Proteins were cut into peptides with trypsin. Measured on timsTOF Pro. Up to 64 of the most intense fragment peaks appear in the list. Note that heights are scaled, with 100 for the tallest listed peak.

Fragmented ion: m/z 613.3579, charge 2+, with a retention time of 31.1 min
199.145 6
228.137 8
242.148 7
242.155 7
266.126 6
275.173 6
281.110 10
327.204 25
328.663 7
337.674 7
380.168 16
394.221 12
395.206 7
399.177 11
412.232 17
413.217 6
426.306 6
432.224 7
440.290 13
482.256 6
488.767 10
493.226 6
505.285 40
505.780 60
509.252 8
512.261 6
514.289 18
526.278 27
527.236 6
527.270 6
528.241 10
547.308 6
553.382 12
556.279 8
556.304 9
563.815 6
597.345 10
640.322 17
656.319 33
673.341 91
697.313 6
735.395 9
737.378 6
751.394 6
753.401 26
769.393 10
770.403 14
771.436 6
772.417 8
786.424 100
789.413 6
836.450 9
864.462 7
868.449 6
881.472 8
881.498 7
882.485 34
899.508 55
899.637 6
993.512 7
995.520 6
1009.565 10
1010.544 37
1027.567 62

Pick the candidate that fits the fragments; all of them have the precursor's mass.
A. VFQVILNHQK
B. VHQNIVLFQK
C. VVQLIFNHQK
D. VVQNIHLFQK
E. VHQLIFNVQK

C, VVQLIFNHQK. How many b and y ions match? 4 for A, 2 for B, 13 for C, 7 for D and 2 for E.

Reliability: almost certain
Assigned peaks: 275.173 y2; 412.232 y3; 526.278 y4; 673.341 y5; 786.424 y6; 899.508 y7; 1027.567 y8; 514.289 y8^2+; 563.815 y9^2+; 199.145 b2; 327.204 b3; 440.290 b4; 553.382 b5; 394.221 y3-H2O; 395.206 y3-NH3; 509.252 y4-NH3; 656.319 y5-NH3; 328.663 y5-NH3^2+; 769.393 y6-NH3; 882.485 y7-NH3; 1010.544 y8-NH3; 505.780 y8-NH3^2+; 228.137 int VQ; 266.126 int HQ; 380.168 int NHQ; 399.177 int FNH; 512.261 int IFNH; 527.236 int FNHQ